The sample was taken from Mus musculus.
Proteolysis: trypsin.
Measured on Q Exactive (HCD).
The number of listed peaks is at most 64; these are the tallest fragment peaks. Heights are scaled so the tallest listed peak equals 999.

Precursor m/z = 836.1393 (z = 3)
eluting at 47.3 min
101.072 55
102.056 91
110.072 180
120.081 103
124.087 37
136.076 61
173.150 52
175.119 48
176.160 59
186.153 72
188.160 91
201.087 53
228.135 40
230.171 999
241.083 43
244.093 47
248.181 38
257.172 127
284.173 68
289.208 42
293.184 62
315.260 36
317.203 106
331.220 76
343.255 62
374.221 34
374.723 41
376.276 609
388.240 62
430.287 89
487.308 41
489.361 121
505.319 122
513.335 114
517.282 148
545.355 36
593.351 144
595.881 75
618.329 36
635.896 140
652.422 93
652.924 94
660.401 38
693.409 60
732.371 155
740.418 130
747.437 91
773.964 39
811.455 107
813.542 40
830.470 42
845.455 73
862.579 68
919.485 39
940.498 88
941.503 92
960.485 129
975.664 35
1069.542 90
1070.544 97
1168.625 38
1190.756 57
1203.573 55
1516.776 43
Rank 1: [+229.1629]-SAETNIDQDITNLK[+229.1629]EK[+229.1629]
ID confidence: 0.99
PTMs: a TMT 6/10/11-plex tag on the N-terminus, a TMT 6/10/11-plex tag on K14 and a TMT 6/10/11-plex tag on K16
Elemental formula: C99[13C]12H187N24[15N]3O37
Theoretical neutral mass: 2505.3895 Da
Matched intensity: 52%
Bonds covered: 14 of 15
Protein's organism: Mus musculus
Assigned peaks:
101.072: imm. Q
102.056: imm. E
230.171: tag ion
289.208: a1
317.203: b1
376.276: y1
388.240: b2
487.308: y2-H2O
505.319: y2
517.282: b3
545.355: y5++
595.881: y6++
618.329: b4
652.422: y7++
652.924: y7++ 13C
732.371: b5
773.964: y9++
830.470: p-NH3+++
845.455: b6
862.579: y3
960.485: b7
975.664: y4
1190.756: y6
1203.573: b9